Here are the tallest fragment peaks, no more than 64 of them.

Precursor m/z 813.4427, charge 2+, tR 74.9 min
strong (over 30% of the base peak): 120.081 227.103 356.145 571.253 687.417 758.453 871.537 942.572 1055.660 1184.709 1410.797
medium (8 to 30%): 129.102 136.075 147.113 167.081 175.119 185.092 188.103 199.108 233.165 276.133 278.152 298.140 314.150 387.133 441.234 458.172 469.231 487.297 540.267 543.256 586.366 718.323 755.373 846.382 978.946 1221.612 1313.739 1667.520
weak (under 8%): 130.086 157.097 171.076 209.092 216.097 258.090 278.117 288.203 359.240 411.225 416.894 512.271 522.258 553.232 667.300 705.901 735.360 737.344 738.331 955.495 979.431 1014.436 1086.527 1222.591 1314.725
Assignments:
ion	m/z
y1+ +R	175.12
y2+ +L	288.20
y3+ +A	359.24
y4+ +Q	487.30
y5+ +V	586.37
y6+ +T	687.42
y7+ +A	758.45
y8+ +L	871.54
y9+ +A	942.57
y10+ +I	1055.66
y11+ +E	1184.71
y12+ +E	1313.74
y13+ +P	1410.80
y13++	705.90
b2+ +NT	216.10
b6-NH3+	667.30
b7-H2O+	737.34
b7-NH3+	738.33
a2+	188.10
int. TP	199.11
int. PE-H2O	209.09
int. PE	227.10
int. PEE	356.15
int. PEEI	469.23
int. PEEIA	540.27
Peptide call: NTPEEIALATVQALR
Chance of being right: 90%
Modified residues: none; Molecular formula: C70H120N20O24; Precursor mass error: -4.7 ppm; Intensity explained: 56%; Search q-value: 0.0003; Neutral mass: 1624.871 Da; Stretches of unproven order: N1-T2
Probably co-isolated: C(cam)PEALFQPSFLGMESC(cam)GIHETVYNSIMK (4+, m/z 812.12): y1+ 147.11, b2+ 258.09, y2+ 278.15, b3+ 387.13, b4+ 458.17, b5+ 571.25, b6+ 718.32, y6+ 755.37, b7+ 846.38, y8+ 955.50

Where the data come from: In terms of species, the sample is from Drosophila melanogaster. Sample conditions: material: flight muscle. Protease used: trypsin. MS2 spectra: HCD, acquired on Q Exactive HF.